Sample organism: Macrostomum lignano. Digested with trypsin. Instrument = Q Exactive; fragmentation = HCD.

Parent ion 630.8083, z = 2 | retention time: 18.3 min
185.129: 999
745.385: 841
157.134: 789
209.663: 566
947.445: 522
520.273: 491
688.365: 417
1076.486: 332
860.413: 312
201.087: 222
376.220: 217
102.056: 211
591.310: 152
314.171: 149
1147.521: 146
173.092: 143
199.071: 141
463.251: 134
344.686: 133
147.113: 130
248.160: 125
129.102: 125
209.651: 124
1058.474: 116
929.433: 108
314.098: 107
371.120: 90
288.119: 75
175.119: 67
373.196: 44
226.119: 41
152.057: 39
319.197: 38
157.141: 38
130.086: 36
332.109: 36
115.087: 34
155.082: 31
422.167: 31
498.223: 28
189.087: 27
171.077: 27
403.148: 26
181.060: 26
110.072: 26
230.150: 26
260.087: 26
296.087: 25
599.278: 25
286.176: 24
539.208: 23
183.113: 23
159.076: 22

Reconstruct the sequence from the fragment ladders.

Precursor m/z 630.8083, charge 2+, neutral mass 1259.602 Da.

Reading the y ions from the C-terminus, with water plus a proton (19.018) as the start:
y1 147.113: +128.095 = K
y2 248.160: +101.047 = T
y3 319.197: +71.037 = A
y4 376.220: +57.023 = G
y5 463.251: +87.031 = S
y6 520.273: +57.022 = G
y7 591.310: +71.037 = A
y8 688.365: +97.055 = P
y9 745.385: +57.020 = G
y10 860.413: +115.028 = D
y11 947.445: +87.032 = S
y12 1076.486: +129.041 = E
y13 1147.521: +71.035 = A
From the last y ion to the intact peptide (MH+): 113.09 = L/I

b-ion ladder, read starting at the N-terminus, from a single proton (1.007):
b2 185.129: +184.122 = possibly A + L/I (order not shown)
b3 314.171: +129.042 = E

Peptide matched to the spectrum: LAESDGPAGSGATK, computed mass 1259.599 Da. The mass differences alone cannot distinguish L from I.

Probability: 99%
Fragment ions: immonium E (102.056) | y1-H2O (129.102) | y1-NH3 (130.086) | y1 (147.113) | int. GP (155.082) | a2 (157.134) | int. AT (173.092) | b2 (185.129) | int. AE (201.087) | int. GPA (226.119) | y2-H2O (230.150) | y2 (248.160) | int. SDG (260.087) | a3 (286.176) | int. AES (288.119) | int. ESD-H2O (314.098) | b3 (314.171) | y3 (319.197) | int. ESD (332.109) | y8^2 (344.686) | y9^2 (373.196) | y4 (376.220) | int. AESD (403.148) | y5 (463.251) | b5-H2O (498.223) | y6 (520.273) | y7 (591.310) | y8 (688.365) | y9 (745.385) | y10 (860.413) | y11-H2O (929.433) | y11 (947.445) | y12-H2O (1058.474) | y12 (1076.486) | y13 (1147.521)